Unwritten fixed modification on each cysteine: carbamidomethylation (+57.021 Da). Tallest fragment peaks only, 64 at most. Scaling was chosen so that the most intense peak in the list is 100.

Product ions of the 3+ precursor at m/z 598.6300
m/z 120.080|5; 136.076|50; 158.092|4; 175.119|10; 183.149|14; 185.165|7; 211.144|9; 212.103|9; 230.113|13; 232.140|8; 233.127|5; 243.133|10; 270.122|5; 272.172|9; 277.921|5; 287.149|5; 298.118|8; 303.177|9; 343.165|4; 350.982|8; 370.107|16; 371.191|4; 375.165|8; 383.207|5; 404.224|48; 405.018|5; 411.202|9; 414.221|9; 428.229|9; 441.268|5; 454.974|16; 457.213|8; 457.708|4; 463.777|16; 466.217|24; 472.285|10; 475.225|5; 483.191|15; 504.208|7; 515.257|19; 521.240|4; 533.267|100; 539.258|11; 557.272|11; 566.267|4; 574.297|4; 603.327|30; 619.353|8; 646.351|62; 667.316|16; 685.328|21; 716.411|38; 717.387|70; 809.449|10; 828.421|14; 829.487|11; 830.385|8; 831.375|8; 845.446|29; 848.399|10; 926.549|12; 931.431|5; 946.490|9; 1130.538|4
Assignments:
- 175.119: y(1) +R
- 232.140: y(2) +G
- 303.177: y(3) +A
- 404.224: y(4) +T
- 533.267: y(5) +E
- 646.351: y(6) +I
- 717.387: y(7) +A
- 845.446: y(8) +Q
- 946.490: y(9) +T
- 428.229: b(3) +QWL
- 557.272: b(4) +E
- 685.328: b(5) +Q
- 848.399: b(6) +Y
- 158.092: y(1)-NH3
- 515.257: y(5)-H2O
- 828.421: y(8)-NH3
- 414.221: y(8)-H2O++
- 298.118: b(2)-NH3
- 411.202: b(3)-NH3
- 539.258: b(4)-H2O
- 667.316: b(5)-H2O
- 830.385: b(6)-H2O
- 931.431: b(7)-H2O
- 287.149: a(2)
- 212.103: internal TQ-H2O
- 230.113: internal TQ
- 243.133: internal LE
- 371.191: internal LEQ
- 136.076: imm Y
Call: QWLEQYTQAIETAGR, 99%
PTMs: none
Formula: C79H120N22O26
Theoretical neutral mass: 1792.8744 Da
Mass error: -3.5 ppm
From protein: Lymphocyte-specific protein 1 (LSP1, P33241)
Position in protein: 229-243
Protein's organism: Homo sapiens
Order taken from the database: Q1-L3

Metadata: Sample origin: Homo sapiens. The fragmentation method was HCD.